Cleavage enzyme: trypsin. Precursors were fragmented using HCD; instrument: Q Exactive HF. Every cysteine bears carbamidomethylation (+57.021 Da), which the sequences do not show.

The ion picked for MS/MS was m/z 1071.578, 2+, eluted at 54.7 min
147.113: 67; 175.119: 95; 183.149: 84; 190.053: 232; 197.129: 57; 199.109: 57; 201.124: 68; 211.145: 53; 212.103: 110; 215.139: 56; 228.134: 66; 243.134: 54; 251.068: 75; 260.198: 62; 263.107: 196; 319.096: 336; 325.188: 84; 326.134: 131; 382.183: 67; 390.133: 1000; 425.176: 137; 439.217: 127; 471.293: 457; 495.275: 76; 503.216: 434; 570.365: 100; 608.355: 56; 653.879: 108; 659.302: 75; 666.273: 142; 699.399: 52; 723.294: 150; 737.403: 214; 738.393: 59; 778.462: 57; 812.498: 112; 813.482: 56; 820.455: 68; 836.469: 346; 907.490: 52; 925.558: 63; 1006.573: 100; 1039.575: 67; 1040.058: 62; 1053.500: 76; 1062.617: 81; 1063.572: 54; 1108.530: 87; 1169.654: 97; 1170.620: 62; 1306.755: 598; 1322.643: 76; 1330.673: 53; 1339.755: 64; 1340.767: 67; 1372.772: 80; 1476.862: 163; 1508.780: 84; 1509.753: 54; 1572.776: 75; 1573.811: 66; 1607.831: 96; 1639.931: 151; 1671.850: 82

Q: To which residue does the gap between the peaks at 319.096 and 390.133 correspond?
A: Measured gap 71.037 versus residue mass 71.037: a match to alanine (A).

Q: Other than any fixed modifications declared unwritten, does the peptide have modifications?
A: Yes, it bears acetylation on the N-terminus and oxidation on M1.

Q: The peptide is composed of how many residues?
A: It contains 18 residues.

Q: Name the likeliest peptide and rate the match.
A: [Acetyl]-M[Oxidation]EALYGIPFHILEVPNLK (90%)

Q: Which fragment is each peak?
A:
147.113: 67 y1; 175.119: 95 none; 183.149: 84 IP-CO internal; 190.053: 232 b1; 197.129: 57 VP internal; 199.109: 57 none; 201.124: 68 none; 211.145: 53 IP internal; 212.103: 110 PN internal; 215.139: 56 LE-CO internal; 228.134: 66 NL internal; 243.134: 54 LE internal; 251.068: 75 none; 260.198: 62 y2; 263.107: 196 none; 319.096: 336 b2; 325.188: 84 PNL internal; 326.134: 131 b3-CH4SO; 382.183: 67 none; 390.133: 1000 b3; 425.176: 137 none; 439.217: 127 b4-CH4SO; 471.293: 457 y4; 495.275: 76 none; 503.216: 434 b4; 570.365: 100 y5; 608.355: 56 PFHIL internal; 653.879: 108 y11²⁺; 659.302: 75 b6-CH4SO; 666.273: 142 b5; 699.399: 52 y6; 723.294: 150 b6; 737.403: 214 PFHILE internal; 738.393: 59 none; 778.462: 57 none; 812.498: 112 y7; 813.482: 56 none; 820.455: 68 y14²⁺; 836.469: 346 none; 907.490: 52 none; 925.558: 63 y8; 1006.573: 100 none; 1039.575: 67 parent-CH4SO²⁺; 1040.058: 62 none; 1053.500: 76 none; 1062.617: 81 y9; 1063.572: 54 none; 1108.530: 87 none; 1169.654: 97 none; 1170.620: 62 none; 1306.755: 598 y11; 1322.643: 76 none; 1330.673: 53 b11; 1339.755: 64 none; 1340.767: 67 none; 1372.772: 80 none; 1476.862: 163 y13; 1508.780: 84 b13-CH4SO; 1509.753: 54 none; 1572.776: 75 b13; 1573.811: 66 none; 1607.831: 96 none; 1639.931: 151 y14; 1671.850: 82 b14

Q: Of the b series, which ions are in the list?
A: b1, b2, b3, b4, b5, b6, b11, b13 and b14.

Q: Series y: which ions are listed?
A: y1, y2, y4, y5, y6, y7, y8, y9, y11, y13 and y14.